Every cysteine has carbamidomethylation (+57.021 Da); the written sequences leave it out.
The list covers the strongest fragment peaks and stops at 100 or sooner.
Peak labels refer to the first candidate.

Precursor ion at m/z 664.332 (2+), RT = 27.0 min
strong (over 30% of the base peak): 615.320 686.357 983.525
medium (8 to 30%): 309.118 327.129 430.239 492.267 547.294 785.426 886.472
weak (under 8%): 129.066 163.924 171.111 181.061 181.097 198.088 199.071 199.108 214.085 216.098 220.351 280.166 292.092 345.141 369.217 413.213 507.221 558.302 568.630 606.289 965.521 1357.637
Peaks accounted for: 430.239: y4, 558.302: y5 +Q, 615.320: y6 +G, 686.357: y7 +A, 785.426: y8 +V, 886.472: y9 +T, 983.525: y10 +P, 492.267: y10^2, 216.098: b2 +QS, 345.141: b3 +Q[+0.9840], 413.213: y4-17, 965.521: y10-18, 198.088: b2-18, 199.071: b2-17, 327.129: b3-18, 129.066: int(AG), 171.111: int(VA), 181.097: int(PT-18), 199.108: int(PT)
Call: QSQ[+0.9840]PTVAGQPSAR 0.98
Mods: deamidation on Q3; Chemical formula: C54H90N18O21; Protein: Receptor-type tyrosine-protein phosphatase-like N (PTPRN, Q16849); Protein positions: 453-465; Stretches of unproven order: Q1-S2, P10-R13

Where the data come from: Source organism: Homo sapiens. Fragmented using HCD.